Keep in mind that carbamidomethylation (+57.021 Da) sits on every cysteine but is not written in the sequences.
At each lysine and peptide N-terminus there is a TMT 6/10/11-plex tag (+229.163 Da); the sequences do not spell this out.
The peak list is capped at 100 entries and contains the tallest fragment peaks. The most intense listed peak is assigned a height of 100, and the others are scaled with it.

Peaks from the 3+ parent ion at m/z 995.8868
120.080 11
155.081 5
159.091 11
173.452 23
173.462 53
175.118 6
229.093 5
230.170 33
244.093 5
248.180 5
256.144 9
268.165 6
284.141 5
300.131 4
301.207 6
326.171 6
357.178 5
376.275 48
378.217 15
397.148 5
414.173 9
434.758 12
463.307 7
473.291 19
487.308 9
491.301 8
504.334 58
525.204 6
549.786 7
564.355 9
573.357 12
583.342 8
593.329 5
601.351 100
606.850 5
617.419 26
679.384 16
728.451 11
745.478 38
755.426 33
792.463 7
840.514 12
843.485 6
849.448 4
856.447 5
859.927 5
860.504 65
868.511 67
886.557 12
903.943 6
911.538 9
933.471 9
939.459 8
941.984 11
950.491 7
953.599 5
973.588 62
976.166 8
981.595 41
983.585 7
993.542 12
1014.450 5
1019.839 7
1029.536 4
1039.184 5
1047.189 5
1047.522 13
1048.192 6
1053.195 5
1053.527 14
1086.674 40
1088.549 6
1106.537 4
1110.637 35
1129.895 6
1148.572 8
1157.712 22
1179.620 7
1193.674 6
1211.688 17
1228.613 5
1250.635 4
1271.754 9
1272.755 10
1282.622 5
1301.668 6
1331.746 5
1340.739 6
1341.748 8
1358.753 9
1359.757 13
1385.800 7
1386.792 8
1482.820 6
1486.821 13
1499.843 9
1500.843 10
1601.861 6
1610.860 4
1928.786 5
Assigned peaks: [(376.275, "y1+ +K"), (504.334, "y2+ +Q"), (617.419, "y3+ +I"), (745.478, "y4+ +Q"), (860.504, "y5+ +D"), (973.588, "y6+ +L"), (1086.674, "y7+ +L"), (1157.712, "y8+ +A"), (1271.754, "y9+ +N"), (1385.800, "y10+ +N"), (1499.843, "y11+ +N"), (301.207, "b1+ +A"), (473.291, "b3+ +AT"), (601.351, "b4+ +Q"), (755.426, "b6+ +PG"), (868.511, "b7+ +L"), (981.595, "b8+ +L"), (1110.637, "b9+ +E"), (1211.688, "b10+ +T"), (1358.753, "b11+ +F"), (1486.821, "b12+ +Q"), (487.308, "y2-NH3+"), (728.451, "y4-NH3+"), (843.485, "y5-NH3+"), (1482.820, "y11-NH3+"), (1610.860, "y12-NH3+"), (583.342, "b4-H2O+"), (1193.674, "b10-H2O+"), (1340.739, "b11-H2O+"), (573.357, "a4+"), (840.514, "a7+"), (953.599, "a8+"), (155.081, "int. PG"), (229.093, "int. NN"), (244.093, "int. DQ"), (268.165, "int. PGL"), (300.131, "int. NNA"), (357.178, "int. LDQ"), (414.173, "int. NNNA"), (120.080, "immonium F"), (230.170, "tag ion"), (1272.755, "y9+ 13C"), (1341.748, "b11-H2O+ 13C"), (1359.757, "b11+ 13C"), (1386.792, "y10+ 13C"), (1500.843, "y11+ 13C")]
Leading candidate: AATQPGLLETFQNNNALLDQIQK
Match confidence: 99%
Intensity explained: 68%; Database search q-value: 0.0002; Protein: Dynein axonemal heavy chain 6 (DNAH6, Q9C0G6); Position in protein: 1154-1176; Protein's organism: Homo sapiens

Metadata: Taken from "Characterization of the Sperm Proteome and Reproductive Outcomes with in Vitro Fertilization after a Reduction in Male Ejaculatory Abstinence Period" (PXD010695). The biological source of the sample is Homo sapiens. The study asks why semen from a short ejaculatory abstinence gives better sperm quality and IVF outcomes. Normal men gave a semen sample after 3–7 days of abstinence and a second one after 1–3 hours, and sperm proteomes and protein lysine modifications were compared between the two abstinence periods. Experimental condition: material: sperm from semen; clinical group: normal. The peptides result from digestion with trypsin. Recorded with HCD fragmentation (instrument: Orbitrap Fusion).